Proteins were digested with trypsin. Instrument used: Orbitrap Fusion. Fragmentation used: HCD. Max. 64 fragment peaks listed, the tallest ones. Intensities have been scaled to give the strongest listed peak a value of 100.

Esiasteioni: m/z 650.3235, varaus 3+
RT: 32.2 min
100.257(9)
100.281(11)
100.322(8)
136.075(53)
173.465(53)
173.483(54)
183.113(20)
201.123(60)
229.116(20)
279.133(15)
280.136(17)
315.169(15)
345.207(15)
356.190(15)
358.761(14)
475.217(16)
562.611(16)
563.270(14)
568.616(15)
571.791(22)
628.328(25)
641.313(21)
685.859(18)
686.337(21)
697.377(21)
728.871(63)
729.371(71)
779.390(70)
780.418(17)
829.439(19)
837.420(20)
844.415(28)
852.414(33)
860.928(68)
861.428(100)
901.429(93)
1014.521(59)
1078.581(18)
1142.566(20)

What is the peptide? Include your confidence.
- EVYTSNLQLGGTQVM(ox)HR | secure, 99%

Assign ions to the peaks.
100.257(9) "unassigned"
100.281(11) "unassigned"
100.322(8) "unassigned"
136.075(53) "immonium Y"
173.465(53) "unassigned"
173.483(54) "unassigned"
183.113(20) "unassigned"
201.123(60) "a_2"
229.116(20) "b_2"
279.133(15) "unassigned"
280.136(17) "unassigned"
315.169(15) "unassigned"
345.207(15) "unassigned"
356.190(15) "NLQ internal"
358.761(14) "unassigned"
475.217(16) "b_4-H2O"
562.611(16) "unassigned"
563.270(14) "y_10-NH3++"
568.616(15) "unassigned"
571.791(22) "y_10++"
628.328(25) "y_11++"
641.313(21) "unassigned"
685.859(18) "unassigned"
686.337(21) "y_5"
697.377(21) "unassigned"
728.871(63) "y_13++"
729.371(71) "y_13++ M+1"
779.390(70) "y_14++"
780.418(17) "unassigned"
829.439(19) "unassigned"
837.420(20) "unassigned"
844.415(28) "y_7"
852.414(33) "y_15-NH3++"
860.928(68) "y_15++"
861.428(100) "y_15++ M+1"
901.429(93) "y_8"
1014.521(59) "y_9"
1078.581(18) "unassigned"
1142.566(20) "y_10"

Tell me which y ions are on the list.
y5, y7, y8, y9, y10, y11, y13, y14 and y15.

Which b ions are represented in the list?
b2.